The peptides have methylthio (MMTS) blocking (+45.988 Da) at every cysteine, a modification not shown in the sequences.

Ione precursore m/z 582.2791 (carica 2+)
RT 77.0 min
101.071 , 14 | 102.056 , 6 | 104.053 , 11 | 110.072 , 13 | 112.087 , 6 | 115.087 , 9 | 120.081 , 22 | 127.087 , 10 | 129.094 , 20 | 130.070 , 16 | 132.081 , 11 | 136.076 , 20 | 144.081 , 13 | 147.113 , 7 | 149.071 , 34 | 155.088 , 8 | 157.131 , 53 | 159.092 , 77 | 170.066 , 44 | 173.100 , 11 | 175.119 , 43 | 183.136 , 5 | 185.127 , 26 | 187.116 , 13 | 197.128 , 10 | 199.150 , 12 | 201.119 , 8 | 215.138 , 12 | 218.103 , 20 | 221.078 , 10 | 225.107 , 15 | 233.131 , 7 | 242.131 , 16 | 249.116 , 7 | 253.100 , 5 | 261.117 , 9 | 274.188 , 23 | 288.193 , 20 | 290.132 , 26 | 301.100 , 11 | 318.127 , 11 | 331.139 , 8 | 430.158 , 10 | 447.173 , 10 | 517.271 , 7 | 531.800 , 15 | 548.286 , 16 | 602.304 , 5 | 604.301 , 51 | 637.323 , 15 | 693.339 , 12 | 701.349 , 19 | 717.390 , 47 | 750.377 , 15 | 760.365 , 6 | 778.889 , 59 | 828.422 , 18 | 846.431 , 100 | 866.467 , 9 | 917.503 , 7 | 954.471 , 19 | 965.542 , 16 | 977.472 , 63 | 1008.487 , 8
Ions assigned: y1 +R at 175.119; y2 +V at 274.188; y4 +NE at 517.271; y5 +S at 604.301; y6 +I at 717.390; y7 +E at 846.431; y8 +M at 977.472; b2 +WM at 318.127; b3 +E at 447.173; y7-H2O at 828.422; a2 at 290.132; imm. E at 102.056; imm. M at 104.053; imm. R-NH3 at 112.087; imm. W at 159.092
Candidate: WMEISNEVR [secure, 99%]
Modified residues: none; Monoisotopic mass: 1162.5441 Da; Matched intensity: 40%; Source protein: Nucleolar transcription factor 1 (UBTF, A0A8V1A889); Measured neutral mass: 1162.544 Da; Residues the ladder does not order: N6-E7

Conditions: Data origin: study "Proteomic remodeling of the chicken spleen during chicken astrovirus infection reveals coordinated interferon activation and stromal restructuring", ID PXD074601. The biological material was derived from Gallus gallus. Recorded for this sample: strain: specific-pathogen-free White Leghorn; material: spleen; time: 4 days post-infection. The peptides come from proteins digested with trypsin. The instrument used was Q Exactive.